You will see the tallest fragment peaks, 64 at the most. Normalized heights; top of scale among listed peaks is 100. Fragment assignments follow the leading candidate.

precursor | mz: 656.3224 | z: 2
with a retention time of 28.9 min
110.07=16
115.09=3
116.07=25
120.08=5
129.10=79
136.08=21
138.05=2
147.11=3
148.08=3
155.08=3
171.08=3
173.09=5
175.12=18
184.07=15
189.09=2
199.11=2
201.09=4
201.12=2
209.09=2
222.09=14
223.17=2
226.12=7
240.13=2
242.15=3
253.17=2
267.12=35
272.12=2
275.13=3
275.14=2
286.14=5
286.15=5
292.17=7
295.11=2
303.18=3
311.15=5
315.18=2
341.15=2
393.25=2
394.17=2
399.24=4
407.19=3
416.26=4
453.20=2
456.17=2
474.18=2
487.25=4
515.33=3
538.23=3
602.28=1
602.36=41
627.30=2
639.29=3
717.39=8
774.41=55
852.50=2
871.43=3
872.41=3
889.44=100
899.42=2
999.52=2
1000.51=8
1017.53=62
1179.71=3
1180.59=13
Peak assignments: y1 +R at 175.12, y2 +Q at 303.18, y3 +L at 416.26, y4 +V at 515.33, y5 +S at 602.36, y6 +D at 717.39, y7 +G at 774.41, y8 +D at 889.44, y9 +K at 1017.53, y10 +Y at 1180.59, b2 +MY at 295.11, b4 +KD at 538.23, y2-NH3 at 286.15, y3-NH3 at 399.24, y8-H2O at 871.43, y8-NH3 at 872.41, y9-H2O at 999.52, y9-NH3 at 1000.51, a2 at 267.12, LQ internal at 242.15, YK internal at 292.17, YKD internal at 407.19, imm(Y) at 136.08
Peptide candidates:
  MYKDGDSVLQR	99%
PTMs: none
Formula: C55H90N16O19S
Theoretical neutral mass: 1310.6289 Da
Error: +1.0 ppm
Intensity explained: 62%
Bond coverage: 10 of 10
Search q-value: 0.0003
Observed mass: 1310.630 Da

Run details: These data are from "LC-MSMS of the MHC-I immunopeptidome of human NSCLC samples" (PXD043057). This one is from Homo sapiens. The sample: material: lung tumor tissue; clinical group: non-small cell lung carcinoma; extract: MHC class I immunoprecipitation (W6/32), eluted peptides. The peptides were analyzed without enzymatic digestion. Mass spectrometer: orbitrap.